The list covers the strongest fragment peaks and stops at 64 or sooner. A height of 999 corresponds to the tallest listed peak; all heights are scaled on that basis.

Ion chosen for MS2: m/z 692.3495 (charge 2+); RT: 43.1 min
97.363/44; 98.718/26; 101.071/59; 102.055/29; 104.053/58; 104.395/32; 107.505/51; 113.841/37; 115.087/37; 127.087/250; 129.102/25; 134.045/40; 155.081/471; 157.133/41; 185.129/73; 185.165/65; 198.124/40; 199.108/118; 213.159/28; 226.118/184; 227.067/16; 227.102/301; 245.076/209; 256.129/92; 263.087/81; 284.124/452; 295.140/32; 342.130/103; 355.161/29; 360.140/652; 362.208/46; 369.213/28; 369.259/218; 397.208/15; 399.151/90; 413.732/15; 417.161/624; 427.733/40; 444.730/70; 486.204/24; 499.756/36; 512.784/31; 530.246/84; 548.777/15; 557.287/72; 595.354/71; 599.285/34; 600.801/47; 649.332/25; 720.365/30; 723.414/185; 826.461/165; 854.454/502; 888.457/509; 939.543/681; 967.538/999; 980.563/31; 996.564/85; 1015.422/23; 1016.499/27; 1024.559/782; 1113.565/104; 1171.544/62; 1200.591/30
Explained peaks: 134.05 = y1 +D, 263.09 = y2 +E, 360.14 = y3 +P, 417.16 = y4 +G, 530.25 = y5 +I, 1171.54 = y10, 213.16 = b2 +IV, 369.26 = b3 +R, 595.35 = b5 +PE, 723.41 = b6 +Q, 362.21 = b6^2, 854.45 = b7 +M, 427.73 = b7^2, 967.54 = b8 +I, 1024.56 = b9 +G, 512.78 = b9^2, 245.08 = y2-H2O, 342.13 = y3-H2O, 399.15 = y4-H2O, 185.17 = a2, 826.46 = a7, 939.54 = a8, 996.56 = a9, 127.09 = int(GP-CO), 155.08 = int(GP), 199.11 = int(PE-CO), 227.10 = int(PE), 284.12 = int(GPE), 355.16 = int(PEQ), 397.21 = int(IGPE), 486.20 = int(PEQM), 599.29 = int(PEQMI), 101.07 = imm Q, 102.06 = imm E, 104.05 = imm M
Potential peptides:
* IVRPEQMIGPED (confidence 99%)
Formula: C59H98N16O20S
Cleavages seen: 9 of 11
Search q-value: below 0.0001
Precursor neutral mass: 1382.684 Da
Stretches of unproven order: I1-V2, P4-E5

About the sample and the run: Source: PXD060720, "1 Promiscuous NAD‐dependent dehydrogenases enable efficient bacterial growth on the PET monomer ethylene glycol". Sample species: Paracoccus denitrificans SD1. Recorded for this sample: material: cells. The enzyme used for digestion was trypsin. Acquired on Orbitrap Exploris 480 with HCD.